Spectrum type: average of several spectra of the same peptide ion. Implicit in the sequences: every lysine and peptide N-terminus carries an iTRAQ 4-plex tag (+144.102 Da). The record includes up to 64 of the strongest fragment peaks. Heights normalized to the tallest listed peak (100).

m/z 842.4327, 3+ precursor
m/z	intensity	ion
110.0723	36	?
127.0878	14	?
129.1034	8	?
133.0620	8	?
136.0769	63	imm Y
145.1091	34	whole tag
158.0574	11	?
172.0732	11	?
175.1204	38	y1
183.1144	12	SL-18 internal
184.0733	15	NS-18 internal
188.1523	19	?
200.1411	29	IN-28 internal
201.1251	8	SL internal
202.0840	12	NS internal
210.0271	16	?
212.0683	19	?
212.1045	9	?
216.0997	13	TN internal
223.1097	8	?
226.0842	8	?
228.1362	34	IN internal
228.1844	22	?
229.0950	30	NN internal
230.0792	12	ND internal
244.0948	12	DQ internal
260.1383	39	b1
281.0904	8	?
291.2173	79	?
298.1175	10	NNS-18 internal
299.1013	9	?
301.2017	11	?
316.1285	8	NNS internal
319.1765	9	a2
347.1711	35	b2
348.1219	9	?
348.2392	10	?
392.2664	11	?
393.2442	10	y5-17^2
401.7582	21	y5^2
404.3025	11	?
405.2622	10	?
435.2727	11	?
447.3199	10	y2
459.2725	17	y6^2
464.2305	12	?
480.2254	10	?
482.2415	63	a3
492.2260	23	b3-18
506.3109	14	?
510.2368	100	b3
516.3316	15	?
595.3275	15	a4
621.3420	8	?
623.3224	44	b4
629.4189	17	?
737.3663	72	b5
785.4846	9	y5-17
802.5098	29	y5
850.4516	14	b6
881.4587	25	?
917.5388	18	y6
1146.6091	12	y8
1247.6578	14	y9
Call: DSYININNSLTNDDQNLKR [confident]
Modified residues: only the fixed ones | Stretches of unproven order: N7-L10, N12-D13, Q15-L17

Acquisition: Sample source (organism): Plasmodium falciparum. Spectra were acquired by HCD fragmentation.